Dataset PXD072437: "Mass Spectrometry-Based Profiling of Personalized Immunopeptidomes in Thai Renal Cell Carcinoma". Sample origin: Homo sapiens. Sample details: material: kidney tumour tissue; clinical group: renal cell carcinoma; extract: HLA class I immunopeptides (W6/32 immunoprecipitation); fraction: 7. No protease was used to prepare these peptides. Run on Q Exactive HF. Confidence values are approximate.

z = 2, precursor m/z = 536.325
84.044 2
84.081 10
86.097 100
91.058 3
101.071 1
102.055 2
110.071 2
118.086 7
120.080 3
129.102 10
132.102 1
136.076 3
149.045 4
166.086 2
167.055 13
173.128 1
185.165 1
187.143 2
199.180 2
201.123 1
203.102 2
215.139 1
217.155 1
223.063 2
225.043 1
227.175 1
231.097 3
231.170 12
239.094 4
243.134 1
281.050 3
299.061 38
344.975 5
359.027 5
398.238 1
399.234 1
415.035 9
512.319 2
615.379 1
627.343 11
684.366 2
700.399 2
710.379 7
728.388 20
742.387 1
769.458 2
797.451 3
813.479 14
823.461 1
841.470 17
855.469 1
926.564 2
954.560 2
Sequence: RELIDTILV 98%
Molecular formula: C48H86N12O15; Monoisotopic mass: 1070.6336 Da; Cleavages seen: 6 of 8; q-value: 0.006; Observed mass: 1070.635 Da; Order not fixed by the main ion series: R1-L3
Identified fragments: 118.086 -> y1; 231.170 -> y2; 399.234 -> b3; 512.319 -> b4; 627.343 -> b5; 728.388 -> b6; 841.470 -> b7; 954.560 -> b8; 710.379 -> b6-18; 823.461 -> b7-18; 700.399 -> a6; 813.479 -> a7; 926.564 -> a8; 187.143 -> internal TI-28; 199.180 -> internal LI-28; 215.139 -> internal TI; 227.175 -> internal LI; 243.134 -> internal EL; 84.044 -> imm E-18; 86.097 -> imm L/I; 102.055 -> imm E